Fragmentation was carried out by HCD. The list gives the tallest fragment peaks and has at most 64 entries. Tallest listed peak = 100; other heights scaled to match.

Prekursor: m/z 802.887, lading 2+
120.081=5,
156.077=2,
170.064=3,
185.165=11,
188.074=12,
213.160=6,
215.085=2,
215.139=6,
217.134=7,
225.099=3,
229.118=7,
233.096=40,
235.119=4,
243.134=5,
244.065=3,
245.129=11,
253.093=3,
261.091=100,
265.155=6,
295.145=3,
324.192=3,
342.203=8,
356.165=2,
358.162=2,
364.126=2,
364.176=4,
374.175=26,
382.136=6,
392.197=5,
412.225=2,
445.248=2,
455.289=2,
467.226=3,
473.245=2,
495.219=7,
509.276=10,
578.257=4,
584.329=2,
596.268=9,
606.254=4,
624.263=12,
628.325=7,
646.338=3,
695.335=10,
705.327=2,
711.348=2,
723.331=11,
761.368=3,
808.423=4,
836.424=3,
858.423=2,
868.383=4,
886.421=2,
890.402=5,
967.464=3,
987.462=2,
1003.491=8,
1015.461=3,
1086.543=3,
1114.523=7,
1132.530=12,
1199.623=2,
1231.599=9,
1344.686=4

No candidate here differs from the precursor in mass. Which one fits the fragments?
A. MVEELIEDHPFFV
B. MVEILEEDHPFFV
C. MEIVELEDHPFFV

Answer C: MEIVELEDHPFFV.

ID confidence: 99%
Marked peaks: imm. F = 120.081, IV-CO internal = 185.165, IV internal = 213.160, EI-CO internal = 215.139, PF-CO internal = 217.134, DH-CO internal = 225.099, VE internal = 229.118, a2 = 233.096, HP internal = 235.119, EI internal = 243.134, PF internal = 245.129, DH internal = 253.093, b2 = 261.091, y2 = 265.155, FF internal = 295.145, EIV-H2O internal = 324.192, EIV internal = 342.203, b3-H2O = 356.165, LED internal = 358.162, EDH-H2O internal = 364.126, b3 = 374.175, EDH internal = 382.136, PFF internal = 392.197, y3 = 412.225, a4 = 445.248, IVEL internal = 455.289, b4 = 473.245, LEDH internal = 495.219, y4 = 509.276, y5 = 646.338, y6 = 761.368, y7 = 890.402, y8 = 1003.491, y9-H2O = 1114.523, y9 = 1132.530, y10 = 1231.599, y11 = 1344.686